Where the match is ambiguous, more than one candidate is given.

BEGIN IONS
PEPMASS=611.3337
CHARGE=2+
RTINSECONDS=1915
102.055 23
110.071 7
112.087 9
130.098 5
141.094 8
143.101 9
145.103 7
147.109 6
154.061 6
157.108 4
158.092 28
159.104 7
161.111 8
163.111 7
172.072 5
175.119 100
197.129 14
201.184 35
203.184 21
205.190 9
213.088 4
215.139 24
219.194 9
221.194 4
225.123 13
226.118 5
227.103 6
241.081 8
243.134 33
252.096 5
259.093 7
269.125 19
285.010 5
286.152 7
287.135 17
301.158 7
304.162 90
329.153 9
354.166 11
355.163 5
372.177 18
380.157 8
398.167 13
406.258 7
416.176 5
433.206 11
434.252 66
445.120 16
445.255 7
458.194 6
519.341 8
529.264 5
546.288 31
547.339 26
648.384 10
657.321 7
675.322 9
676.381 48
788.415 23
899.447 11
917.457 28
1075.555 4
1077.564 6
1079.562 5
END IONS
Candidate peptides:
#1 [+304.2054]-ELEIEER | 99%
PTMs: an iTRAQ 8-plex tag on the N-terminus
Theoretical neutral mass: 1220.6555 Da
Intensity explained: 66%
Cleavages seen: 6 of 6
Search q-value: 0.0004
Peak identities:
ion	m/z
immonium E	102.055
immonium R-NH3	112.087
y1-H2O	157.108
y1-NH3	158.092
y1	175.119
int. LE-CO	215.139
int. LE-H2O	225.123
int. EE-H2O	241.081
int. LE	243.134
int. EE	259.093
y2-H2O	286.152
y2-NH3	287.135
y2	304.162
int. EIE-H2O	354.166
int. EIE-H2O iso1	355.163
int. EIE	372.177
a1	406.258
y3-NH3	416.176
y3	433.206
b1	434.252
a2	519.341
y4-NH3	529.264
y4	546.288
b2	547.339
a3	648.384
y5-H2O	657.321
b3	676.381
y6	788.415

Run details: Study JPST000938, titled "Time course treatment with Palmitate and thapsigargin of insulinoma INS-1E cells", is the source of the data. Material from Rattus rattus was analysed. Sample conditions: material: INS-1E insulinoma cells; strain: INS-1E. Proteins were digested with trypsin. How were the spectra acquired? On LTQ Orbitrap Velos, using HCD.